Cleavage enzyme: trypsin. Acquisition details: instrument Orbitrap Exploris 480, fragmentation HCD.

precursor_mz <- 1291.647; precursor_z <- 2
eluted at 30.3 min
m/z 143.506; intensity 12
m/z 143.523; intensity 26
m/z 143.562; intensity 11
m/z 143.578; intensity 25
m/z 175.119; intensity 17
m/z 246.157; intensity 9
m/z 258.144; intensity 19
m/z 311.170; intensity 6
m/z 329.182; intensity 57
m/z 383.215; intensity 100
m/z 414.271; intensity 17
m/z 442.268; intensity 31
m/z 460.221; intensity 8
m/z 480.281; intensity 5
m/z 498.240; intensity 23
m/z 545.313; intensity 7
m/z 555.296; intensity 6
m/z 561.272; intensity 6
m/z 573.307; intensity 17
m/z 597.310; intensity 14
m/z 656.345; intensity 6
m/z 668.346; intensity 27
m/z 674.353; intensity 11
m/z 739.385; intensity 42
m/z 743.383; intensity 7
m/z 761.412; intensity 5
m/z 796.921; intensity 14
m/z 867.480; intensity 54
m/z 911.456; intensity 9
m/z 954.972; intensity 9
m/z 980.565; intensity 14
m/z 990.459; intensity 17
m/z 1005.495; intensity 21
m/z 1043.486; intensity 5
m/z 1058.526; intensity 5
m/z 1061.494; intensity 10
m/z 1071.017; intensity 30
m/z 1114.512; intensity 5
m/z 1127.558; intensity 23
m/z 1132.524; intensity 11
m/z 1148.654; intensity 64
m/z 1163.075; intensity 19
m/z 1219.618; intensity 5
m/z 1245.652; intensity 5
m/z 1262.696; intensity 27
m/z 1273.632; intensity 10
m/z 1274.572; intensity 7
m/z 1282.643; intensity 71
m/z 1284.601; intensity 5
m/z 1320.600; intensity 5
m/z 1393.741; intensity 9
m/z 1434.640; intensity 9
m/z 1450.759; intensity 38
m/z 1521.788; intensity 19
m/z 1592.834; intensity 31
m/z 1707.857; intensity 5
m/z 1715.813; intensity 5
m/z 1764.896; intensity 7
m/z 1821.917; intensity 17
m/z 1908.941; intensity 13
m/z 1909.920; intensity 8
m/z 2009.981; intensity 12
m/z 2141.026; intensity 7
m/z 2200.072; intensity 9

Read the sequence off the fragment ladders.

Precursor at m/z 1291.647 and 2+, hence neutral mass 2581.279 Da.

The y ladder begins at 19.018 (water plus a proton) and is read from the C-terminus:
y1 175.119: +156.101 = R
y2 246.157: +71.038 = A
y3 383.215: +137.058 = H
y4 498.240: +115.025 = D
y5 597.310: +99.070 = V
y6 668.346: +71.036 = A
y7 739.385: +71.039 = A
y8 867.480: +128.095 = K
y9 980.565: +113.085 = L/I
y11 1148.654: +168.089 = a gap that may be A + P (this step gives no order)
y12 1262.696: +114.042 = N
y13 1393.741: +131.045 = M
y14 1450.759: +57.018 = G
y15 1521.788: +71.029 = A
y16 1592.834: +71.046 = A
y17 1707.857: +115.023 = D
y18 1764.896: +57.039 = G
y19 1821.917: +57.021 = G
y20 1908.941: +87.024 = S
y21 2009.981: +101.040 = T
y22 2141.026: +131.045 = M
Gap from the last y ion to MH+: 441.26 = an unassigned stretch

Series: b; read from: N-terminus; start: a proton (1.007):
b? 258.144: +257.137 = a gap that may be E + K, or R + T (this step gives no order)
b? 329.182: +71.038 = A
b? 442.268: +113.086 = L/I
b? 573.307: +131.039 = M
b? 674.353: +101.046 = T
b? 990.459: +316.106 = an unassigned stretch
b? 1061.494: +71.035 = A
b? 1132.524: +71.030 = A
b? 1320.600: +188.076 = a gap that may be G + M, or S + T (this step gives no order)
b? 1434.640: +114.040 = N
b? 1715.813: +281.173 = an unassigned stretch
b? 2200.072: +484.259 = an unassigned stretch
The whole peptide (MH+ - H2O) lies 364.20 above the last b ion, matching an unassigned stretch

Sequence with mass gaps: [257.137 Da]ALMTSGGDAAGMN[168.089 Da]LKAAVDHAR. I and L are not distinguished.

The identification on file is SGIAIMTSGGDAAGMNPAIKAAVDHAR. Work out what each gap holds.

SGI weighs 257.138, for the gap of 257.137.
PA weighs 168.090, for the gap of 168.089.
Calculated mass 2581.274 Da; observed 2581.279 Da.

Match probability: 0.99
Assignments:
175.119 y1
246.157 y2
258.144 b3
311.170 b4-H2O
329.182 b4
383.215 y3
414.271 a5
442.268 b5
498.240 y4
545.313 a6
555.296 b6-H2O
573.307 b6
597.310 y5
656.345 b7-H2O
668.346 y6
674.353 b7
739.385 y7
743.383 b8-H2O
796.921 y16^2+
867.480 y8
911.456 y19^2+
954.972 y20^2+
980.565 y9
990.459 b11
1005.495 y21^2+
1043.486 b12-H2O
1061.494 b12
1071.017 y22^2+
1114.512 b13-H2O
1127.558 y23^2+
1132.524 b13
1148.654 y11
1163.075 y24^2+
1219.618 y25^2+
1262.696 y12
1282.643 precursor-H2O^2+
1320.600 b15
1393.741 y13
1434.640 b16
1450.759 y14
1521.788 y15
1592.834 y16
1707.857 y17
1715.813 b19
1764.896 y18
1821.917 y19
1908.941 y20
2009.981 y21
2141.026 y22
2200.072 b24